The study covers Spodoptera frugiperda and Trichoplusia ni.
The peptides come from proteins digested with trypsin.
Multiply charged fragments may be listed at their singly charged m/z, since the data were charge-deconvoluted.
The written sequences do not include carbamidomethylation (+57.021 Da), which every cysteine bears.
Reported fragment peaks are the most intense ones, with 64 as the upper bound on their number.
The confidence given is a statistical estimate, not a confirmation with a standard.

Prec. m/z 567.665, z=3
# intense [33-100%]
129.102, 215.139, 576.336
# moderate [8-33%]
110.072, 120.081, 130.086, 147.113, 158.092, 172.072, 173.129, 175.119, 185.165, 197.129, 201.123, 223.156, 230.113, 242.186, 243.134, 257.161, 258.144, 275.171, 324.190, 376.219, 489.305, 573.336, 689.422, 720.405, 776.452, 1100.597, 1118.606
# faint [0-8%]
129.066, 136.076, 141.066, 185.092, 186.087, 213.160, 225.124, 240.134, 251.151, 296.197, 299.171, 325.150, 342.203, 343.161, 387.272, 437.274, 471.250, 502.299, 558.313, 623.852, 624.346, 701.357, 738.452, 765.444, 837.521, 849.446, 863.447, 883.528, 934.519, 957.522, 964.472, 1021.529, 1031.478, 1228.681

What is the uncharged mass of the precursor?
1699.973 Da. Working: subtract the proton mass 1.00728 from the m/z, then multiply by 3.

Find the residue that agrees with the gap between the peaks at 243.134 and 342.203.
Spacing 99.069 -> valine (V), residue mass 99.068.

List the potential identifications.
{"ELVLKPSGTSLSLTQK": 0.99}

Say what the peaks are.
y_1 at 147.113; y_2 at 275.171; y_3 at 376.219; y_4 at 489.305; y_5 at 576.336; y_6 at 689.422; y_7 at 776.452; y_9 at 934.519; y_11 at 1118.606; y_12^2 at 623.852; b_2 at 243.134; b_3 at 342.203; y_1-H2O at 129.102; y_1-NH3 at 130.086; y_2-H2O at 257.161; y_2-NH3 at 258.144; y_11-H2O at 1100.597; y_12-H2O at 1228.681; b_2-H2O at 225.124; b_3-H2O at 324.190; b_4-H2O at 437.274; a_2 at 215.139; PSGT internal at 343.161

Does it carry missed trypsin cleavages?
No, none.